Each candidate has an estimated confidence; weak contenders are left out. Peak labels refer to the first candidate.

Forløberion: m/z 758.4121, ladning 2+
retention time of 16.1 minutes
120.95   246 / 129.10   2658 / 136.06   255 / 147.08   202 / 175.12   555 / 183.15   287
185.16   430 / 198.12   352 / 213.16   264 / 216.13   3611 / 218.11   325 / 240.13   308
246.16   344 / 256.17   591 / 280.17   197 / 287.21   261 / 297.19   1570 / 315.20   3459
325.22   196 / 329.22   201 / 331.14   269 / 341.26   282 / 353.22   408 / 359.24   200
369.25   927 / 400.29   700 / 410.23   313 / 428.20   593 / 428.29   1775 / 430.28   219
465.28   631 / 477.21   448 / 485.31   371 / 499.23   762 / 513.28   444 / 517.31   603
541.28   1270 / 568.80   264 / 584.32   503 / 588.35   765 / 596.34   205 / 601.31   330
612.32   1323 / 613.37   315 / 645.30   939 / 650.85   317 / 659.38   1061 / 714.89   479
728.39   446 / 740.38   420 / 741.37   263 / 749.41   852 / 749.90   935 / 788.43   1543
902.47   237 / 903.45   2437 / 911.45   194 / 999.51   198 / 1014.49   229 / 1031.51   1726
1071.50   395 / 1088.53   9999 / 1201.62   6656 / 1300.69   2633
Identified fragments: {"y1": 175.12, "y2": 246.16, "y3": 359.24, "y4": 430.28, "y5": 517.31, "y6": 588.35, "y7": 659.38, "y8": 788.43, "y9": 903.45, "y10": 1031.51, "y11": 1088.53, "y12": 1201.62, "y12^2": 601.31, "y13": 1300.69, "y13^2": 650.85, "y14^2": 714.89, "b2": 216.13, "b3": 315.20, "b4": 428.29, "b5": 485.31, "b6": 613.37, "b7": 728.39, "b10": 999.51, "y10-NH3": 1014.49, "y11-NH3": 1071.50, "b2-H2O": 198.12, "b3-H2O": 297.19, "b6-NH3": 596.34, "b9-NH3": 911.45, "a3": 287.21, "a4": 400.29, "prec-H2O^2": 749.41, "prec-NH3^2": 749.90, "VI-CO internal": 185.16, "VI internal": 213.16, "AIA internal": 256.17, "KVI internal": 341.26}
ID: SKVIGQDEAASAIAR
Estimated probability: 0.99
Modified residues: none | Elemental formula: C63H110N20O23 | Calculated mass: 1514.8053 Da | Error: +2.9 ppm | Intensity explained: 76% | Bonds covered: 14 of 14 | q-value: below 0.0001 | From protein: ATPase AAA-2 domain protein (Amuc_0059, B2ULB6) | Residues: 537-551 | Taxon: Akkermansia muciniphila | Measured neutral mass: 1514.810 Da | Residues the ladder does not order: none

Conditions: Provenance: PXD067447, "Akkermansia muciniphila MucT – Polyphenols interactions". Organism(s): Akkermansia muciniphila ATCC BAA-835. Sample conditions: strain: MucT (ATCC BAA-835); material: cells; medium: basal medium; treatment: vehicle control; time: 21 h. enzyme=trypsin. These are HCD spectra acquired on Orbitrap Exploris 480.